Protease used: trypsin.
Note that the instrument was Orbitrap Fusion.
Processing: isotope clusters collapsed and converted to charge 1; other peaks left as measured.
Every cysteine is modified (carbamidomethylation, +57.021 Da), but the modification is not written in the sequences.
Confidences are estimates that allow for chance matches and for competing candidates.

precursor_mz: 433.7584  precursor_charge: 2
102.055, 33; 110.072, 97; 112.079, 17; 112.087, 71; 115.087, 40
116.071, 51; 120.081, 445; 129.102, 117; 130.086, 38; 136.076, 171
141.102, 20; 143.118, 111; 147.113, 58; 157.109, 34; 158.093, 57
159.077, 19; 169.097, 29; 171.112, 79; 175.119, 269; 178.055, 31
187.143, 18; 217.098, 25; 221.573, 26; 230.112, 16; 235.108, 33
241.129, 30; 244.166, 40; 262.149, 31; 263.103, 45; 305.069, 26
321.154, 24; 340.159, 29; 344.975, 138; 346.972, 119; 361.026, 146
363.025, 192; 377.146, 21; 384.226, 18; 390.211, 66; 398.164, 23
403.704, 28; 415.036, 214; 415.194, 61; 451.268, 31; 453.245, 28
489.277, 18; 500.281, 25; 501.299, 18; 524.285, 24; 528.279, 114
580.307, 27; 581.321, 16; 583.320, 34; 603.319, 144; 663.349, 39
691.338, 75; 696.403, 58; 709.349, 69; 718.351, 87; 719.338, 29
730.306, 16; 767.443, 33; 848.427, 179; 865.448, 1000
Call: VAITHTPK
Posterior probability: 90%
PTMs: none
Precursor error: +0.1 ppm
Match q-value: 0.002
Neutral mass: 865.502 Da
Identified fragments:
- 110.07: H immonium
- 129.10: y1-18
- 130.09: y1-17
- 143.12: a2
- 147.11: y1
- 171.11: b2
- 244.17: y2
- 384.23: y7^2+
- 583.32: y5
- 696.40: y6
- 767.44: y7